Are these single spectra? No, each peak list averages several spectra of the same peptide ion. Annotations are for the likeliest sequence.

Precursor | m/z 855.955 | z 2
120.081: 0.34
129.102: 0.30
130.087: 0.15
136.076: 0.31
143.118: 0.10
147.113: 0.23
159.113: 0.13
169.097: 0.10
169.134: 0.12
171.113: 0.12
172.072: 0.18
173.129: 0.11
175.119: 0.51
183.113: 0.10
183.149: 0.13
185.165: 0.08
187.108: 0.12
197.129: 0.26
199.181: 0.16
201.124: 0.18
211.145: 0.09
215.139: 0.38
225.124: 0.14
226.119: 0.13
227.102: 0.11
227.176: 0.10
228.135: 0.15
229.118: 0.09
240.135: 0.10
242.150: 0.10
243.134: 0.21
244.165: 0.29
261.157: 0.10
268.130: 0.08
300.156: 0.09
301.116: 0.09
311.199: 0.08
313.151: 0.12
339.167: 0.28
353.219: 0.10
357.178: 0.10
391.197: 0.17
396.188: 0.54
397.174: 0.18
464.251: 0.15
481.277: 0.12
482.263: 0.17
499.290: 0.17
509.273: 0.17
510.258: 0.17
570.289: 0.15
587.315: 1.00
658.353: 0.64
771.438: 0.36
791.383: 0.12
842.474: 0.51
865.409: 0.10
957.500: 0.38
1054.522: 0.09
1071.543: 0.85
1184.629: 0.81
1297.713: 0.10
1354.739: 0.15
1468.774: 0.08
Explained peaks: 143.118 internal-GL-28, 159.113 internal-VS-28, 169.097 internal-AP, 169.134 internal-PV-28, 171.113 internal-GL, 172.072 internal-NG, 175.119 y1, 187.108 internal-VS, 197.129 internal-PV, 199.181 internal-LL-28, 215.139 a2, 225.124 b2-18, 227.176 internal-LL, 228.135 internal-LN, 243.134 b2, 300.156 internal-DAL, 301.116 internal-NDA, 339.167 b3-18, 353.219 internal-ALAP, 357.178 b3, 391.197 y3, 396.188 b4-18, 397.174 b4-17, 509.273 b5-18, 510.258 b5-17, 570.289 y5-17, 587.315 y5, 658.353 y6, 771.438 y7, 842.474 y8, 957.500 y9, 1054.522 y10-17, 1071.543 y10, 1184.629 y11, 1297.713 y12, 1354.739 y13, 1468.774 y14
Peptide call: ELNGLLNDALAPVSER
Est. probability: 99%
Also possible: -
Calculated mass: 1709.8948 Da
Protein match: Acetylornithine deacetylase (argE, P23908)
Residues: 273-288

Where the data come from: The sample was sourced from Escherichia coli. Frag. method: HCD.